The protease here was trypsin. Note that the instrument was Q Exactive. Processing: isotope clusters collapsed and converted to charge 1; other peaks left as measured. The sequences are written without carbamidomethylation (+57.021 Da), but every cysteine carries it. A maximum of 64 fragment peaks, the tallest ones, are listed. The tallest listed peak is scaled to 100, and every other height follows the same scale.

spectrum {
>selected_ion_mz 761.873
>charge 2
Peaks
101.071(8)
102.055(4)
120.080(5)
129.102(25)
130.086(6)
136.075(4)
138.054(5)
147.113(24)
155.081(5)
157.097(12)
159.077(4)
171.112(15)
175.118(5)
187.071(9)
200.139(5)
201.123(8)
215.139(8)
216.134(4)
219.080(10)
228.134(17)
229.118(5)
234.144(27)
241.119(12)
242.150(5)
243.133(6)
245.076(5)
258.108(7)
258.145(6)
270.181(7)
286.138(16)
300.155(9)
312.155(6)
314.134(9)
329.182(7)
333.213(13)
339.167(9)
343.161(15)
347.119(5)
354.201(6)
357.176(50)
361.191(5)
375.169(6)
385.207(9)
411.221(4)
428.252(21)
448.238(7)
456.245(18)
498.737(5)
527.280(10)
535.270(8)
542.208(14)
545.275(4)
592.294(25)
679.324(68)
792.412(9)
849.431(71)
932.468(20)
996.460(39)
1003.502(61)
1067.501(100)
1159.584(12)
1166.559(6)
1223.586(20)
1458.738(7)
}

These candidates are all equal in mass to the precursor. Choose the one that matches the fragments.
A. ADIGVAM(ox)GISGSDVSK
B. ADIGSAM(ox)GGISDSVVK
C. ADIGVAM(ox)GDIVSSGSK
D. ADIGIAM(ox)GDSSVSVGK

The answer is ADIGVAM(ox)GISGSDVSK, option A. Matching the b and y ions to the spectrum gives 19 for A, 6 for B, 14 for C and 6 for D.

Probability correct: 0.99
Fragment ions:
147.11: y1
234.14: y2
333.21: y3
448.24: y4
535.27: y5
592.29: y6
679.32: y7
792.41: y8
849.43: y9
996.46: y10
498.74: y10²⁺
1067.50: y11
1166.56: y12
1223.59: y13
187.07: b2
300.16: b3
357.18: b4
456.25: b5
527.28: b6
129.10: y1-H2O
130.09: y1-NH3
216.13: y2-H2O
932.47: y10-CH4SO
1003.50: y11-CH4SO
339.17: b4-H2O
159.08: a2
329.18: a4
428.25: a5
157.10: internal-GV
171.11: internal-IG
201.12: internal-IS
219.08: internal-AM(ox)
228.13: internal-GVA
229.12: internal-DI
258.15: internal-GIS
270.18: internal-IGV
286.14: internal-DIG
347.12: internal-SGSD
375.17: internal-GVAM(ox)
385.21: internal-DIGV